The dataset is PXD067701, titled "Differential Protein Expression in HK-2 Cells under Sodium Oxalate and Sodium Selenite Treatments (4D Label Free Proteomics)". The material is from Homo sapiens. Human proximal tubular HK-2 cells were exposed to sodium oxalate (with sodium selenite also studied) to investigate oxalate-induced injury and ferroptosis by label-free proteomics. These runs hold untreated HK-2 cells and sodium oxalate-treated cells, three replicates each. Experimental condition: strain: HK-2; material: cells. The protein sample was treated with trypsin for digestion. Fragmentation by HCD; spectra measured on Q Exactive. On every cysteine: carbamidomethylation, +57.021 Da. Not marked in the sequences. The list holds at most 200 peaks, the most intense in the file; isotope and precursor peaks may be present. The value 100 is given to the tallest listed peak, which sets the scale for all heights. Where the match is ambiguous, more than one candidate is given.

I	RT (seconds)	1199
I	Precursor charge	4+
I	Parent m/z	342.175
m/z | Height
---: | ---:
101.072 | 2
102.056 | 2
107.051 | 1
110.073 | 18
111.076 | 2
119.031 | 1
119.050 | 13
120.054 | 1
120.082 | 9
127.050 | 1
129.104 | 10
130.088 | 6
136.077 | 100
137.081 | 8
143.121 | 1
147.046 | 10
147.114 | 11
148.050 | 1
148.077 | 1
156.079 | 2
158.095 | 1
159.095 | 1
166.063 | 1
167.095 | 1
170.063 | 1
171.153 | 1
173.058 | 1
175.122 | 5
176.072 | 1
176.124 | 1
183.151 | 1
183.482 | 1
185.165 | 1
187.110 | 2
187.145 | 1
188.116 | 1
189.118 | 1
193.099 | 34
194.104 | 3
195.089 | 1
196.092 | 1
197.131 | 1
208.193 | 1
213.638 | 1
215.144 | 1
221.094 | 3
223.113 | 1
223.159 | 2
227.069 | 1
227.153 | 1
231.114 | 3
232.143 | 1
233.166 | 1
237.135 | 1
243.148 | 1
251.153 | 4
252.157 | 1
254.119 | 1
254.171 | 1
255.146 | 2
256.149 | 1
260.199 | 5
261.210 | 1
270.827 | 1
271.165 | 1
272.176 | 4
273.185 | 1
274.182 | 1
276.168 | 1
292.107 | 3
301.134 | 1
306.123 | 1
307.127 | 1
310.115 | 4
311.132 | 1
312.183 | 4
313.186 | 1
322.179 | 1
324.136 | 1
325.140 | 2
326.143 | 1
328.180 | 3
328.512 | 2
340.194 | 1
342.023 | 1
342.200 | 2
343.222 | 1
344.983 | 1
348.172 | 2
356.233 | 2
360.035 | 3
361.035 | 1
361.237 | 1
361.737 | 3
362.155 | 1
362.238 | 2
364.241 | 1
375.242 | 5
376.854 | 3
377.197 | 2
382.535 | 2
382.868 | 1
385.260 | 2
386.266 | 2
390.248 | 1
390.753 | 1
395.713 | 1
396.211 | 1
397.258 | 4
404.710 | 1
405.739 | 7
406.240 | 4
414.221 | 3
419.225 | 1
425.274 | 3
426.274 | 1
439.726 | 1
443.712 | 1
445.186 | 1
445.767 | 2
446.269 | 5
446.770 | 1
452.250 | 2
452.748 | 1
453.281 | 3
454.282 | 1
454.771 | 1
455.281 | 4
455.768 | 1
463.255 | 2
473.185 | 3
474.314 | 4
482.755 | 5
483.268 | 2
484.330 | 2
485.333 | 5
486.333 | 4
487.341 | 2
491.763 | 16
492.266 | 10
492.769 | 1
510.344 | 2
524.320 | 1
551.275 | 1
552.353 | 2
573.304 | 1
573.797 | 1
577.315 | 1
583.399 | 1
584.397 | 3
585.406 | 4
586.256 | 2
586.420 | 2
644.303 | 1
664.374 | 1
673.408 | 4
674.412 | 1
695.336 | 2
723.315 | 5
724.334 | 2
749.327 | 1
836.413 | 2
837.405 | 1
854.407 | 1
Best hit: YGYGDHYIHIK - 99%
Molecular formula: C65H88N16O17
Calculated mass: 1364.6513 Da
Matched intensity: 55%
From protein: DnaJ homolog subfamily A member 3, mitochondrial (DNAJA3, Q96EY1)
Taxon: Homo sapiens
Measured neutral mass: 1364.671 Da
Cleavage: one end was not made by the enzyme
Residues the ladder does not order: Y1-G2
Matched peaks: 110.073 is immonium H; 111.076 is immonium H 13C; 129.104 is y(1)-H2O+; 130.088 is y(1)-NH3+; 136.077 is immonium Y; 137.081 is immonium Y 13C; 147.114 is y(1)+; 173.058 is int(GD); 193.099 is a(2)+; 194.104 is a(2)+ 13C; 221.094 is b(2)+; 223.159 is int(IH-CO); 251.153 is int(IH); 252.157 is int(IH) 13C; 260.199 is y(2)+; 270.827 is y(6)+++; 301.134 is int(HY); 310.115 is int(GDH); 328.180 is y(8)+++; 328.512 is y(8)+++ 13C; 382.535 is y(9)+++; 382.868 is y(9)+++ 13C; 397.258 is y(3)+; 405.739 is y(6)++; 406.240 is y(6)++ 13C; 463.255 is y(7)++; 473.185 is int(YGDH); 482.755 is y(8)-H2O++; 491.763 is y(8)++; 492.266 is y(8)++ 13C; 492.769 is y(8)++ 13C2; 510.344 is y(4)+; 551.275 is int(HYIH); 573.304 is y(9)++; 673.408 is y(5)+; 674.412 is y(5)+ 13C